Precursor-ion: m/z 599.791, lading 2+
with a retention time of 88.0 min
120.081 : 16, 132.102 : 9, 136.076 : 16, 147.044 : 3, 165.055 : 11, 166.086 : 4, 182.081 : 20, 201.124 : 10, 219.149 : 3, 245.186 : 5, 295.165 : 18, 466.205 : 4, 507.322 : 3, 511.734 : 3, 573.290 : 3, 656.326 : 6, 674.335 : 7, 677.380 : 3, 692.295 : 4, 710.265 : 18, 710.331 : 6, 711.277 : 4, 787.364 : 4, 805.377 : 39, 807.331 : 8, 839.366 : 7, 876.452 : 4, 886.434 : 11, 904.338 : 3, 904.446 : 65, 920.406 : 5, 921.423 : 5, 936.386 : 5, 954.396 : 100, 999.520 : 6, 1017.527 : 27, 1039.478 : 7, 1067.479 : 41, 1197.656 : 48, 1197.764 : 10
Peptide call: FPHDNVEDLI, probability 90%
Mods: none; Chemical formula: C54H79N13O18; Monoisotopic mass: 1197.5666 Da; Bond coverage: 4 of 9; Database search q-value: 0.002; Species: Homo sapiens
Peak assignments:
- y1, 132.10
- y2, 245.19
- b6, 710.33
- b7, 839.37
- b8, 954.40
- b9, 1067.48
- b8-H2O, 936.39
- a9, 1039.48
- HDNV internal, 466.21
- PHDNVE internal, 692.30
- F immonium, 120.08
Likely also present: KTDDLTMVLY (2+), giving y1 182.08, y2 295.17, b5 573.29, b6 674.34, b7 805.38, b8 904.45, b9 1017.53

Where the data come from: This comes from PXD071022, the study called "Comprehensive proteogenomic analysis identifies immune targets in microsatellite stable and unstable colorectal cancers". The analysed material came from Homo sapiens. The peptides were analyzed without enzymatic digestion. Analysis was carried out on Orbitrap Ascend.